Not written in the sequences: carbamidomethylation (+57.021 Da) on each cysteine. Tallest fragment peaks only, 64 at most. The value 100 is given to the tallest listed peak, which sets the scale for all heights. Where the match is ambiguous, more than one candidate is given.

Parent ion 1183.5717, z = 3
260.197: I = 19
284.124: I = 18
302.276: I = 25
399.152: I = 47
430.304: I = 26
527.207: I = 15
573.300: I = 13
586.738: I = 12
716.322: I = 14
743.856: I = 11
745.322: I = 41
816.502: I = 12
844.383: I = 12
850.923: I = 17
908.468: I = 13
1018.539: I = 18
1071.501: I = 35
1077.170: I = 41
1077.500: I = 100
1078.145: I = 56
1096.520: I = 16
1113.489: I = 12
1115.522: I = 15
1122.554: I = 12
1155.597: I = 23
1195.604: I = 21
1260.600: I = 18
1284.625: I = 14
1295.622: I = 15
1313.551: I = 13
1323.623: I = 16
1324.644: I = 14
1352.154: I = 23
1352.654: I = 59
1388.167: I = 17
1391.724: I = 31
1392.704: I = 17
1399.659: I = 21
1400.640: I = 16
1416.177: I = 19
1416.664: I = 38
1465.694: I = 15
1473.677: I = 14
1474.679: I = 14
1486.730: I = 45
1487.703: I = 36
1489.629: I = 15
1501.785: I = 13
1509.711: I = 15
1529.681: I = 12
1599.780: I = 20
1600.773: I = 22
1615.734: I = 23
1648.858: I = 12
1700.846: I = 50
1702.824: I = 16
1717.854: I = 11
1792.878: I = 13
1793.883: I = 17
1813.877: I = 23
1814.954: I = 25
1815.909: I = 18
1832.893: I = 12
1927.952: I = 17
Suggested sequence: FGLPDADGAGGACTNAM(ox)LLTLSDEHSDSWLGLLK (0.90)
Molecular formula: C153H238N40O53S2
Intensity explained: 33%
Backbone bonds with an ion: 15 of 33
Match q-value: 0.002
From protein: Metacapase (MCP, D7G0P1)
Position in protein: 84-117
Taxon: Ectocarpus siliculosus
Peak assignments: 260.197: y2, 284.124: int. PDA, 399.152: int. PDAD, 430.304: y4, 527.207: int. PDADGA, 716.322: b7, 743.856: y13^2, 816.502: y7, 844.383: b9, 850.923: y15^2, 1018.539: y9, 1115.522: y32^3, 1155.597: y10, 1260.600: y22^2, 1324.644: y24^2, 1399.659: y12, 1465.694: y28-18^2, 1474.679: y28^2, 1486.730: y13, 1599.780: y14, 1600.773: y14 iso1, 1700.846: y15

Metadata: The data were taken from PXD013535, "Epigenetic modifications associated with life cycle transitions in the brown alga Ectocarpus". Species: Ectocarpus siliculosus. Protease for the digest: trypsin. Fragmentation by HCD; spectra measured on Q Exactive HF-X.